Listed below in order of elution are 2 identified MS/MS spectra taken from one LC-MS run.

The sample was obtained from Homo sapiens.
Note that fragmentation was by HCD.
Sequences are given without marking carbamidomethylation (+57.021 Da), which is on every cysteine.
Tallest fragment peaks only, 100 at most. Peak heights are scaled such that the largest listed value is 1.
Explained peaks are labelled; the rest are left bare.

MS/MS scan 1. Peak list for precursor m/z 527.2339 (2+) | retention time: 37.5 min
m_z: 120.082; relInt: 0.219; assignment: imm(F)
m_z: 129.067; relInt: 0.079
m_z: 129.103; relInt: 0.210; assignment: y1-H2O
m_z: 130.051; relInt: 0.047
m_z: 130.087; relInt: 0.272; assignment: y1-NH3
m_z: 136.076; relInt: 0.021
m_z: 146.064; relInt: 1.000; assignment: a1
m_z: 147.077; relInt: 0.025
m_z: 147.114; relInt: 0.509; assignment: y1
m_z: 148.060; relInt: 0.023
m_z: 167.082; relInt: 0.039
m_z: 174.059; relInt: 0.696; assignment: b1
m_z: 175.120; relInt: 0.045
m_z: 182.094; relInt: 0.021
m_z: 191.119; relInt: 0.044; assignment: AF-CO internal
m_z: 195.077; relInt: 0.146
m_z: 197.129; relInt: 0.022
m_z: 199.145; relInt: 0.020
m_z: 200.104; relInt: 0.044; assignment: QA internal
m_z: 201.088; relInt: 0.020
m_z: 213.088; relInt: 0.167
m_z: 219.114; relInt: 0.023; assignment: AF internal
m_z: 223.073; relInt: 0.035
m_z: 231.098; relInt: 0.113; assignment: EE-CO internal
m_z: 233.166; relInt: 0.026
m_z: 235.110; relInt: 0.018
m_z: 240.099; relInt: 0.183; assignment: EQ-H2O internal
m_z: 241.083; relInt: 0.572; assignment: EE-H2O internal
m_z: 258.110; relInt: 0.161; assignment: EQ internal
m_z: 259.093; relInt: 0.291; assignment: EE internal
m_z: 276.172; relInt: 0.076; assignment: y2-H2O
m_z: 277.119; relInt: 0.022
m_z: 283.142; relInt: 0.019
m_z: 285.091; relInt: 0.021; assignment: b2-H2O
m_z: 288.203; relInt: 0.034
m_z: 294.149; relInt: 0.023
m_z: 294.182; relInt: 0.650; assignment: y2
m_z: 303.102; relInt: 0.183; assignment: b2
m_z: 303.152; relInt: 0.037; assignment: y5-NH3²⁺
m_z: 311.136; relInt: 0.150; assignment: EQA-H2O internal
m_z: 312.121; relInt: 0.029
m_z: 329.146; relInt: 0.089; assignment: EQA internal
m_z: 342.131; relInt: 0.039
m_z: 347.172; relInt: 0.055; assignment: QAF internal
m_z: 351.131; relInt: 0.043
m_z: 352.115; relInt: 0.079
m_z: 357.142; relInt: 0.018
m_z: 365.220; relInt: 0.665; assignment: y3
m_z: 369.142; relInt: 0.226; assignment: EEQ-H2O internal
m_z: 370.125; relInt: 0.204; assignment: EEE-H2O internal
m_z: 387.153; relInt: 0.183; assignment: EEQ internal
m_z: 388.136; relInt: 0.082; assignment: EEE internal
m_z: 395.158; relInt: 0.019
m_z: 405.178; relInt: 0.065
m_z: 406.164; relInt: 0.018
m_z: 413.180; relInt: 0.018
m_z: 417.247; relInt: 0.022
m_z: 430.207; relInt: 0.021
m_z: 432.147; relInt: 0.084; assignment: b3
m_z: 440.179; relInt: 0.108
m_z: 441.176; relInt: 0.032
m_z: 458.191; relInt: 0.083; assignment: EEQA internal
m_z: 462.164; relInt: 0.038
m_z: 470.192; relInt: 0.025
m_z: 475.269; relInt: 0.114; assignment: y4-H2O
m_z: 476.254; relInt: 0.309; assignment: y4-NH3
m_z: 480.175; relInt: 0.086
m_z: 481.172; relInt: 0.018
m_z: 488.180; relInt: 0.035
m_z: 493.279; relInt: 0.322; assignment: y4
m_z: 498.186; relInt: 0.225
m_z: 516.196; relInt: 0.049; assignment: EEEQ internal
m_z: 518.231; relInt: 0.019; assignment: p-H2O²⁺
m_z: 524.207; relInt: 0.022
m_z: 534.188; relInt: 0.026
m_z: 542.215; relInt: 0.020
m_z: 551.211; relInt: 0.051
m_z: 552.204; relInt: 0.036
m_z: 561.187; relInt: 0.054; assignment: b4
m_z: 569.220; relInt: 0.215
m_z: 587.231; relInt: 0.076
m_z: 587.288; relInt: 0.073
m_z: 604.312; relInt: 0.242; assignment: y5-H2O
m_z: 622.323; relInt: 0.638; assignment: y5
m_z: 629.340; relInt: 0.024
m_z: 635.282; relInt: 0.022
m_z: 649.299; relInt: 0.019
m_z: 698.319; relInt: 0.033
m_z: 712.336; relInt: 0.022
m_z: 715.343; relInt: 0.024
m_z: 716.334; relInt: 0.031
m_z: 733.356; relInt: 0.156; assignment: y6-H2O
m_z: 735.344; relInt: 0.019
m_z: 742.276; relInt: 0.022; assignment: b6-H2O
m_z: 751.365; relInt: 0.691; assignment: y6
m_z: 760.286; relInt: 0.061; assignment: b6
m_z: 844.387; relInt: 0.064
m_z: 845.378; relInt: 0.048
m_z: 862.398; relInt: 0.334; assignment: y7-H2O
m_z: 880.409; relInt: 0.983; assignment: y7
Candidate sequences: {"(ac)-MEEEQAFK": "near certain"}

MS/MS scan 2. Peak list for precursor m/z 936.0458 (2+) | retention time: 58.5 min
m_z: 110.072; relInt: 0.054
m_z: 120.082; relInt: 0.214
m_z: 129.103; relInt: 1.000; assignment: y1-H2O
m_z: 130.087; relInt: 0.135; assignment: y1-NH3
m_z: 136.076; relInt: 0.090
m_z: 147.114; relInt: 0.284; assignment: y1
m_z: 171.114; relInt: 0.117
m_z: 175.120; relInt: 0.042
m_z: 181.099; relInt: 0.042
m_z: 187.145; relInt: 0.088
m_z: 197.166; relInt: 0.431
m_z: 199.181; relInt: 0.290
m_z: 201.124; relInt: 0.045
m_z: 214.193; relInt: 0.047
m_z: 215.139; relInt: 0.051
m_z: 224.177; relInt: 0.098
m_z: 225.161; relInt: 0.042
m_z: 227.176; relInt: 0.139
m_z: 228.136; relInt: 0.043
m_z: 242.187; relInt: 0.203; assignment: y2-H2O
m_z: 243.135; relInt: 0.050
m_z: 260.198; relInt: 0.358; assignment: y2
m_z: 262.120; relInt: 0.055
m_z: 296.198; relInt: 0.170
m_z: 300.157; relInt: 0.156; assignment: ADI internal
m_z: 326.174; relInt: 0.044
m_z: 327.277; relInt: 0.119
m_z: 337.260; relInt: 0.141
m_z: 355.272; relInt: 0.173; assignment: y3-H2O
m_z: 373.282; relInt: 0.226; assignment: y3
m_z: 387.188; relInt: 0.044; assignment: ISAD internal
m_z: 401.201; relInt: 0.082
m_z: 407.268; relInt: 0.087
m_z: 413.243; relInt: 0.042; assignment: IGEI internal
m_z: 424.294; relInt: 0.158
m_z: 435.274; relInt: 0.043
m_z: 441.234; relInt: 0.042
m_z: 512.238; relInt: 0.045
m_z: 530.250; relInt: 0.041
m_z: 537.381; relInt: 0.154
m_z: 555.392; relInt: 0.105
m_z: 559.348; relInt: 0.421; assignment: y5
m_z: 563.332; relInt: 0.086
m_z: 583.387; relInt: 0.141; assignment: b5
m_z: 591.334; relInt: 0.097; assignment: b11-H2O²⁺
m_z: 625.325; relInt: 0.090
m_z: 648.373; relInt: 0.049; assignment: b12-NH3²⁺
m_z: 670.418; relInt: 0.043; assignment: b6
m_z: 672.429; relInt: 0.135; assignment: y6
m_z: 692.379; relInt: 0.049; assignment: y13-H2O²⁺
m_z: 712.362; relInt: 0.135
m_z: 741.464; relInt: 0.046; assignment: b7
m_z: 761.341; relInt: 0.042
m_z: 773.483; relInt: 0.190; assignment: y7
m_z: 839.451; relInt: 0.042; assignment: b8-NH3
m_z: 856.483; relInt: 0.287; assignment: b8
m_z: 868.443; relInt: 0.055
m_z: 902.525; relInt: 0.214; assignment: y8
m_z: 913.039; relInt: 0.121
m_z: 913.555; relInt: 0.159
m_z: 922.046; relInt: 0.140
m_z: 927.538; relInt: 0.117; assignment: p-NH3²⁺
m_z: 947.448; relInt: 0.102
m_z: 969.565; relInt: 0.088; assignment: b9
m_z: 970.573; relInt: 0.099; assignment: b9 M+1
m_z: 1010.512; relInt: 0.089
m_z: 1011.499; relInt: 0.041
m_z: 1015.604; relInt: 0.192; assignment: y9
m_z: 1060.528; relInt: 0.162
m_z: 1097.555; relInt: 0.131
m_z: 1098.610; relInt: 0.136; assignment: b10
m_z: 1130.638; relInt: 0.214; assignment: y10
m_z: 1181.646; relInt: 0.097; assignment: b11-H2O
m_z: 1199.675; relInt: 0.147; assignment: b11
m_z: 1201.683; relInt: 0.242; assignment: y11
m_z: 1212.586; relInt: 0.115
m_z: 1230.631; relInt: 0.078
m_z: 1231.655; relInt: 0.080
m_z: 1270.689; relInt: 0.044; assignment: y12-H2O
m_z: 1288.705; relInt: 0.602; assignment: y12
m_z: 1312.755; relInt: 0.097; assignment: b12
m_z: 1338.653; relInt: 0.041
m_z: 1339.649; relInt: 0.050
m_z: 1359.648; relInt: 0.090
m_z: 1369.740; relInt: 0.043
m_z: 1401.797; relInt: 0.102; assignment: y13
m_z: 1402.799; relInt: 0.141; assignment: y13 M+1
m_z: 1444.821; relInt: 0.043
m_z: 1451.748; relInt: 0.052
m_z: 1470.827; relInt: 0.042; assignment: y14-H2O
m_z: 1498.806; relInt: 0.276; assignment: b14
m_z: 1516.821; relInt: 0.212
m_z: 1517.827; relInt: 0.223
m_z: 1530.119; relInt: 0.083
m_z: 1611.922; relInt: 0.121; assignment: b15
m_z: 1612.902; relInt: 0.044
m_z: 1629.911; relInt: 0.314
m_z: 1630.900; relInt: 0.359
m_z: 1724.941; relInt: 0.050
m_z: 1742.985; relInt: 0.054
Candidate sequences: {"RILSISADIETIGEILK": "very likely"}